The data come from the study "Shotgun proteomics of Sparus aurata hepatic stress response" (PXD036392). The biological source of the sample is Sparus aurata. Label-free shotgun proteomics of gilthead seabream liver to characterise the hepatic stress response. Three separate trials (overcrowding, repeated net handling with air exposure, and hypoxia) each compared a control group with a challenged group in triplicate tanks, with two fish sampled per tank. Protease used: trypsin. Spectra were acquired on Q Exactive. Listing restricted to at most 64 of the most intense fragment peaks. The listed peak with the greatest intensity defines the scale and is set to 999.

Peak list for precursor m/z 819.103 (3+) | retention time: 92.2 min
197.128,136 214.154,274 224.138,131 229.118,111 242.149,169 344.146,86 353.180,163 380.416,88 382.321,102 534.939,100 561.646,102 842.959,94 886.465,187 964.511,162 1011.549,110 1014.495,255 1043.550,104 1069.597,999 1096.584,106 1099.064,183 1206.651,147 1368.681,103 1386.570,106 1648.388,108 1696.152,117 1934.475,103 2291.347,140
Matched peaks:
* 214.15 = a(2)
* 224.14 = b(2)-H2O
* 242.15 = b(2)
* 353.18 = b(3)-NH3
* 886.47 = b(9)
* 964.51 = y(18)++
* 1043.55 = y(20)++
* 1069.60 = y(10)
* 1099.06 = y(21)-NH3++
* 1206.65 = y(11)
* 1368.68 = b(13)-H2O
Best hit: QLQGTGVTTYSLHPGVIQTELGR (90%)
Mods: none | Backbone bonds with an ion: 6 of 22 | Protein match: Retinol dehydrogenase 12-like (LOC115587217, A0A671XJT4) | Position in protein: 226-248 | Protein's organism: Sparus aurata | Measured neutral mass: 2454.287 Da | Order not fixed by the main ion series: Q1-L2, G4-T5, G6-T9, Y10-L12, P14-R23